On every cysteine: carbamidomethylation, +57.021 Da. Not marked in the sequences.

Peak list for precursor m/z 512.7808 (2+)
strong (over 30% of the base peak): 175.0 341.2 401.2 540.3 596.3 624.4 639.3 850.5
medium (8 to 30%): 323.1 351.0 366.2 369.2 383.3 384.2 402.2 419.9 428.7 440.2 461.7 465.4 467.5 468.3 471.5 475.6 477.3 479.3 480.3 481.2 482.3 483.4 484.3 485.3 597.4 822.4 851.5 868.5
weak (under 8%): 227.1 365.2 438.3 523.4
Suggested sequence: (-17.03)-QGSLVRPER (0.99)
Cleavages seen: 5 of 8; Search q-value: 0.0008
Assigned peaks: y1 175.0; y3 401.2; y7²⁺ 428.7; b4 369.2; b5 468.3; b6 624.4; b8 850.5; y3-H2O 383.3; y3-NH3 384.2; y4-NH3 540.3; y5-NH3 639.3; a5 440.2; a8 822.4; y3 iso1 402.2; b8 iso1 851.5

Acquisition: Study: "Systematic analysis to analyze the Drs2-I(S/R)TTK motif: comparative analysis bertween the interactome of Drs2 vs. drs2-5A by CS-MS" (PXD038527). The sample comes from Saccharomyces cerevisiae. Sample details: material: cells; treatment: DSSO crosslinking 2.5 mM; extract: GFP-Trap pull-down. Digested with trypsin. Fragmentation by CID; spectra measured on LTQ Orbitrap Velos. Fragments were measured at unit resolution, so match them within 0.5 m/z.